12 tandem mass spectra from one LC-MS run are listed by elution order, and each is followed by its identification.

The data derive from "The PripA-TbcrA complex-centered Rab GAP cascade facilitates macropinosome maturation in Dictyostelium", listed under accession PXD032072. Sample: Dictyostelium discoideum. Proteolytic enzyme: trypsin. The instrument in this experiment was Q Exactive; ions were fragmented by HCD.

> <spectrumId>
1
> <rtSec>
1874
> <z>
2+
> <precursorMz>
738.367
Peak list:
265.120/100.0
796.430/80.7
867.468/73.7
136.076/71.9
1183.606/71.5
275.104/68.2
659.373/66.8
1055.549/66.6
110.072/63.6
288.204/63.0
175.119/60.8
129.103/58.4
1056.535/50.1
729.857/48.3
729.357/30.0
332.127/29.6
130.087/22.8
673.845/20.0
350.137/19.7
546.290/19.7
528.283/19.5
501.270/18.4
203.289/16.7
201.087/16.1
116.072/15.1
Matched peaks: 265.12 [a2] | 796.43 [y6] | 867.47 [y7] | 136.08 [imm Y] | 1183.61 [y11] | 275.10 [b2-H2O] | 659.37 [y5] | 1055.55 [y9] | 110.07 [imm H] | 288.20 [y2] | 175.12 [y1] | 729.86 [precursor-NH3++] | 729.36 [precursor-H2O++] | 332.13 [b3-H2O] | 673.85 [y12++] | 350.14 [b3] | 546.29 [y4] | 528.28 [y9++]
Shortlist:
  EYGASTAHLEELR, firm, 99%
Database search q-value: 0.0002 | Order taken from the database: S5-T6

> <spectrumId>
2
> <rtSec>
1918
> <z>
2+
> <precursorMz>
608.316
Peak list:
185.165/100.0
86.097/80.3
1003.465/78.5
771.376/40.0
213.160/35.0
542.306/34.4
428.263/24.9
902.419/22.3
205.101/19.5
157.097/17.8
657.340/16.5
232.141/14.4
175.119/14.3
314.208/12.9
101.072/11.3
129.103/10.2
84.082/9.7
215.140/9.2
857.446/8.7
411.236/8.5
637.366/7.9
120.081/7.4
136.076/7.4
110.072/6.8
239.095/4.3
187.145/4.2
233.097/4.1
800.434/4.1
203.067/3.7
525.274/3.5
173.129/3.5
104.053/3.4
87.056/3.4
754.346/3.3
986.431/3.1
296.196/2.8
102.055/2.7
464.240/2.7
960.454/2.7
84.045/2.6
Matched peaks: 185.17 [a2] | 86.10 [imm L/I] | 1003.47 [y9] | 771.38 [y7] | 213.16 [b2] | 542.31 [y5] | 428.26 [y4] | 902.42 [y8] | 205.10 [int TM-CO] | 157.10 [int VG] | 657.34 [y6] | 232.14 [y2] | 175.12 [y1] | 314.21 [b3] | 129.10 [int VG-CO] | 215.14 [int IT] | 411.24 [y4-NH3] | 187.15 [int IT-CO] | 233.10 [int TM] | 525.27 [y5-NH3] | 104.05 [imm M] | 87.06 [imm N] | 754.35 [y7-NH3] | 986.43 [y9-NH3] | 296.20 [b3-H2O]
Shortlist:
  VITMNDNPVGR, firm, 99%
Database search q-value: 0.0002 | Order taken from the database: V1-I2, P8-V9

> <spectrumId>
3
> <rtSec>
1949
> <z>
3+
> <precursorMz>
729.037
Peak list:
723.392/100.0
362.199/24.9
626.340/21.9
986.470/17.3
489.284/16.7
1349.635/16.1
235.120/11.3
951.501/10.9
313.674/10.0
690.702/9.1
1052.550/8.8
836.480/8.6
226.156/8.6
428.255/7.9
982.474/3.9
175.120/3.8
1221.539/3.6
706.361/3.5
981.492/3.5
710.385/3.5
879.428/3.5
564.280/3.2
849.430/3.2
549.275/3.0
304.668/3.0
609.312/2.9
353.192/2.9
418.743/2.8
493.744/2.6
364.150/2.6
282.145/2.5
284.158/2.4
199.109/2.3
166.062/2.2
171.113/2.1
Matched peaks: 723.39 [y6] | 362.20 [y6++] | 986.47 [b10] | 489.28 [y4] | 1349.64 [b13] | 235.12 [int PH] | 951.50 [y8] | 313.67 [b6++] | 1052.55 [y9] | 836.48 [y7] | 226.16 [b2] | 428.26 [b4] | 175.12 [y1] | 706.36 [y6-NH3] | 879.43 [y16++] | 609.31 [y5-NH3] | 353.19 [y6-H2O++] | 418.74 [y7++] | 493.74 [b10++] | 364.15 [int FTD] | 199.11 [int PT] | 171.11 [int PT-CO]
Shortlist:
  KPTTPTSSGEFTDIPHSNIR, firm, 99%
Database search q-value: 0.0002 | Order taken from the database: K1-P2, P5-T6, S7-E10, P15-H16, S17-I19

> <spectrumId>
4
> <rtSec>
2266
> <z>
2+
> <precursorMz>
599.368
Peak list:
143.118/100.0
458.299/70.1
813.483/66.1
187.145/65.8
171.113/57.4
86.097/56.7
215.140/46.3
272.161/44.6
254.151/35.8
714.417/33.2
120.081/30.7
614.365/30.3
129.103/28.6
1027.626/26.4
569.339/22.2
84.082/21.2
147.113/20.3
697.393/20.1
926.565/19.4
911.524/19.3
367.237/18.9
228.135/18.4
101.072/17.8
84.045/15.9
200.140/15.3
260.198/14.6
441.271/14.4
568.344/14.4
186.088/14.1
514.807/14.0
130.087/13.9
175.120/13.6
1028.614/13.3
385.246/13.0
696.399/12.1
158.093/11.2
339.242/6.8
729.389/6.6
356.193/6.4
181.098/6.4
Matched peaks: 143.12 [a2] | 458.30 [y4] | 813.48 [y7] | 187.15 [int TL-CO] | 171.11 [b2] | 86.10 [imm L/I] | 215.14 [int TL] | 272.16 [b3] | 254.15 [b3-H2O] | 714.42 [y6] | 129.10 [y1-H2O] | 1027.63 [y9] | 84.08 [imm K-NH3] | 147.11 [y1] | 697.39 [y6-NH3] | 926.57 [y8] | 367.24 [b4-H2O] | 228.14 [int VQ] | 101.07 [imm Q] | 84.05 [imm Q-NH3] | 200.14 [int VQ-CO] | 260.20 [y2] | 441.27 [y4-NH3] | 568.34 [y5-H2O] | 130.09 [y1-NH3] | 385.25 [b4] | 696.40 [y6-H2O] | 356.19 [int VQQ]
Shortlist:
  AVTLVQQPTLK, firm, 99%
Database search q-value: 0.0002 | Order taken from the database: A1-V2, P8-T9

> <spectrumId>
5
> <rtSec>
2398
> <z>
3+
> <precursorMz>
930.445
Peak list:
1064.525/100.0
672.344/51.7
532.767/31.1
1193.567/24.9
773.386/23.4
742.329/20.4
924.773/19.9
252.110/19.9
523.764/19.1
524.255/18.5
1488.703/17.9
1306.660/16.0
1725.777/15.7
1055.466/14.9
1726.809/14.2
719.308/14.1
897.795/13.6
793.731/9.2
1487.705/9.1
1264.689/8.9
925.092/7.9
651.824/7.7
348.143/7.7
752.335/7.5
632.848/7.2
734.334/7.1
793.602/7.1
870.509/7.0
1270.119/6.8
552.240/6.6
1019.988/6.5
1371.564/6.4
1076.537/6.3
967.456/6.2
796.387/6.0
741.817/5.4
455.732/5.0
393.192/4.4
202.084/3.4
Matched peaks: 1064.53 [y10] | 672.34 [y6] | 532.77 [y10++] | 1193.57 [y11] | 773.39 [y7] | 742.33 [b14++] | 924.77 [precursor-NH3+++] | 252.11 [b2] | 523.76 [y10-H2O++] | 524.26 [y10-NH3++] | 1306.66 [y12] | 1725.78 [b16] | 1055.47 [b9] | 348.14 [b3-H2O] | 752.34 [b6] | 734.33 [b6-H2O] | 552.24 [b4] | 967.46 [y9] | 455.73 [y8++] | 393.19 [int PGHT] | 202.08 [int SN]
Shortlist:
  HNNWSLSTDGGSNLLEPGHTPSQNAR, good, 90%
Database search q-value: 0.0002 | Order taken from the database: H1-N2, N3-W4, S5-L6, S7-D9, G10-L14, P21-R26

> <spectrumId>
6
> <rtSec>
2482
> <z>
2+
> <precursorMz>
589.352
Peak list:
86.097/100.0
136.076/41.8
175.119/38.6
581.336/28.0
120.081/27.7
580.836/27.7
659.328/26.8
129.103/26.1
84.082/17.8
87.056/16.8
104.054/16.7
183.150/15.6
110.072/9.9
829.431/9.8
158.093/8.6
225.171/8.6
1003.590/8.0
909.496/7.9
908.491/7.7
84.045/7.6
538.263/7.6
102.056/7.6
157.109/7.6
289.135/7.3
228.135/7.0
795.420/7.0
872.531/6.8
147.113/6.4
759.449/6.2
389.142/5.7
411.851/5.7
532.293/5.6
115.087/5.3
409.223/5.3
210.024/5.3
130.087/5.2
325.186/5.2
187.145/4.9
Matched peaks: 86.10 [imm L/I] | 175.12 [y1] | 581.34 [precursor-NH3++ iso1] | 120.08 [imm F] | 580.84 [precursor-NH3++] | 104.05 [imm M] | 158.09 [y1-NH3] | 1003.59 [b9] | 909.50 [y8 iso1] | 908.49 [y8] | 157.11 [y1-H2O] | 289.14 [y2-NH3] | 795.42 [y7] | 872.53 [b8] | 759.45 [b7]
Shortlist:
  RLIATGFIMR, firm, 99%
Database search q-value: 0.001 | Order taken from the database: R1-L2, A4-F7

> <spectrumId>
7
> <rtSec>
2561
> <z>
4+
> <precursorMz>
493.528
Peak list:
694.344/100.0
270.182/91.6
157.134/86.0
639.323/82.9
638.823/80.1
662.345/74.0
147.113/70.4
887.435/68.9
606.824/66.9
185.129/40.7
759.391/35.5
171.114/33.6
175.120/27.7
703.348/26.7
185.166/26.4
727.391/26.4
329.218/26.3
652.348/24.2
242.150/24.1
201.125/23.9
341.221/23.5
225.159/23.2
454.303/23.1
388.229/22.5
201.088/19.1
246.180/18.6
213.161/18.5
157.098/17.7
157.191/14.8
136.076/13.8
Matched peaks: 694.34 [y12-NH3++] | 270.18 [b3] | 157.13 [int LA-CO] | 639.32 [y11++ iso1] | 638.82 [y11++] | 147.11 [y1] | 887.44 [y7] | 606.82 [y11-CH4SO++] | 185.13 [int LA] | 759.39 [y13++] | 171.11 [b2] | 185.17 [int VL-CO] | 727.39 [y13-CH4SO++] | 329.22 [y3-CH4SO] | 242.15 [int LQ] | 341.22 [int GVLA] | 454.30 [b5] | 246.18 [y2] | 213.16 [int VL] | 157.10 [int GV]
Shortlist:
  IGVLALQGGFKEHVEM(+15.99)VK, good, 90%
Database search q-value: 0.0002 | Order taken from the database: I1-G2, L4-A5, L6-Q7, G8-K11, E12-M16

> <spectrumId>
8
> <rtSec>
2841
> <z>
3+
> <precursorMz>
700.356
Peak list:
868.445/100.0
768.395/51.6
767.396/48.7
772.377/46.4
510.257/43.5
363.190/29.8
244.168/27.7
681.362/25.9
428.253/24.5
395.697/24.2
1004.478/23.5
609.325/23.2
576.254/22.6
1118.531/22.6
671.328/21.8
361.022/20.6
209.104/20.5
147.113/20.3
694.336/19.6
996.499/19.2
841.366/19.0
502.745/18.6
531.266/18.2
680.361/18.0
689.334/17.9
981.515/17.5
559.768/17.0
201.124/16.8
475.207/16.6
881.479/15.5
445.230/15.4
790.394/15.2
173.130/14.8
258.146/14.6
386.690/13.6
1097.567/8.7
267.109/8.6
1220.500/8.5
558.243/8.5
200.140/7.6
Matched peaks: 868.45 [y8] | 767.40 [y7] | 772.38 [b7-H2O] | 510.26 [y4] | 363.19 [y3] | 395.70 [b7++] | 1004.48 [b9] | 609.33 [y5] | 576.25 [b5] | 1118.53 [b10] | 671.33 [b6-H2O] | 209.10 [b2] | 147.11 [y1] | 502.75 [b9++] | 680.36 [y6] | 689.33 [b6] | 981.52 [y9] | 559.77 [b10++] | 201.12 [int TV] | 475.21 [b4] | 445.23 [b8++] | 790.39 [b7] | 173.13 [int TV-CO] | 258.15 [y2-H2O] | 386.69 [b7-H2O++] | 267.11 [int HE] | 558.24 [b5-H2O]
Shortlist:
  AHHETITVDNITSAVFSEK, firm, 99%
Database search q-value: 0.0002 | Order taken from the database: A1-H2, H3-E4, S17-E18

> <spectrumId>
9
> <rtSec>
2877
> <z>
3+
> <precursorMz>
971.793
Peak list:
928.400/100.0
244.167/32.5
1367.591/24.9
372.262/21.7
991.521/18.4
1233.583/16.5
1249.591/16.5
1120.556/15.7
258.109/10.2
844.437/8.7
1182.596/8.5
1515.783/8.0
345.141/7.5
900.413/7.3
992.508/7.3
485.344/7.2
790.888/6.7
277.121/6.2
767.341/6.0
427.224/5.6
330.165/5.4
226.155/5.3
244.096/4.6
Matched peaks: 244.17 [y2] | 1367.59 [b13] | 372.26 [y3] | 991.52 [y8] | 1249.59 [y10] | 1120.56 [y9] | 258.11 [b3-H2O] | 844.44 [y7] | 345.14 [b4-H2O] | 485.34 [y4] | 277.12 [int EF] | 767.34 [b15-H2O++] | 330.17 [int TLD] | 226.16 [y2-H2O]
Shortlist:
  STSSSTLDSKEDEPSIEEFEDDIKPK, good, 90%
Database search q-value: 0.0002 | Order taken from the database: S1-E13, P14-I16, E20-D22, P25-K26

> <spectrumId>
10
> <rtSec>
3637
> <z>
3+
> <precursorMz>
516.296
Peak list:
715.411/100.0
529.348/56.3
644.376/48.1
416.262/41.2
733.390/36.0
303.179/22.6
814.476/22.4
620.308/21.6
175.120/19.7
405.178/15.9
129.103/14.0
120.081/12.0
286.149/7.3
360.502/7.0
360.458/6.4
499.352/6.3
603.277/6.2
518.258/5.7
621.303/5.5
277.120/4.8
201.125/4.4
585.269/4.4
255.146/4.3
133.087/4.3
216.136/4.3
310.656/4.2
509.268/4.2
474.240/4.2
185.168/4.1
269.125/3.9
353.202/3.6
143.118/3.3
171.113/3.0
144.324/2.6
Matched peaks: 715.41 [y6] | 529.35 [y4] | 644.38 [y5] | 416.26 [y3] | 733.39 [b6] | 303.18 [y2] | 814.48 [y7] | 620.31 [b5] | 175.12 [y1] | 405.18 [int FEQ] | 120.08 [imm F] | 286.15 [y2-NH3] | 603.28 [b5-NH3] | 277.12 [int FE] | 216.14 [b2] | 310.66 [b5++] | 474.24 [b4-H2O] | 143.12 [int VA-CO] | 171.11 [int VA]
Shortlist:
  SKFEQLVADLIQR, firm, 99%
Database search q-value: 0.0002 | Order taken from the database: S1-K2, F3-Q5

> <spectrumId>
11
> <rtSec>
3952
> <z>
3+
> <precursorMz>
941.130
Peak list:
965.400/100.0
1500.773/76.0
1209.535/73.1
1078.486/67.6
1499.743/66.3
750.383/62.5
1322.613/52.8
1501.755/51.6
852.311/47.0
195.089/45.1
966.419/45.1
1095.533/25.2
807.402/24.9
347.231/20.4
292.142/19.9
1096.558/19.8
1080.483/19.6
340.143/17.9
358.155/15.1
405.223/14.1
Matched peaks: 965.40 [b8] | 1209.54 [b10] | 1078.49 [b9] | 1499.74 [y14] | 750.38 [y14++] | 1322.61 [b11] | 852.31 [b7] | 195.09 [b2] | 1095.53 [y10] | 347.23 [y3] | 292.14 [int PGH] | 340.14 [b3-H2O] | 358.16 [b3] | 405.22 [int LPGH]
Shortlist:
  HGYTYDDLIMLPGHINFSADDVSLK, good, 90%
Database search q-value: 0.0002 | Order taken from the database: H1-G2, T4-D7, P12-I15, N16-V22, S23-K25

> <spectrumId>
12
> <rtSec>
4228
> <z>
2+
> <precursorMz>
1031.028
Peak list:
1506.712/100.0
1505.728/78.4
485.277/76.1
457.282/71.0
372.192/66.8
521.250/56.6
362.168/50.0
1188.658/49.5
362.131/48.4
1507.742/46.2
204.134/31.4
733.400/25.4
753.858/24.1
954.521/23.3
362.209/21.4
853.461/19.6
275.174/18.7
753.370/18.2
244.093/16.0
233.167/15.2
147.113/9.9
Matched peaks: 1505.73 [y14] | 485.28 [b4] | 457.28 [a4] | 372.19 [b3] | 204.13 [y2] | 954.52 [y9] | 853.46 [y8] | 275.17 [y3] | 753.37 [y14++] | 147.11 [y1]
Shortlist:
  (-17.03)-QLFIAPEGMHTGQFVFAGK, good, 90%
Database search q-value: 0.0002 | Order taken from the database: Q1-F3, P6-H10, G12-F16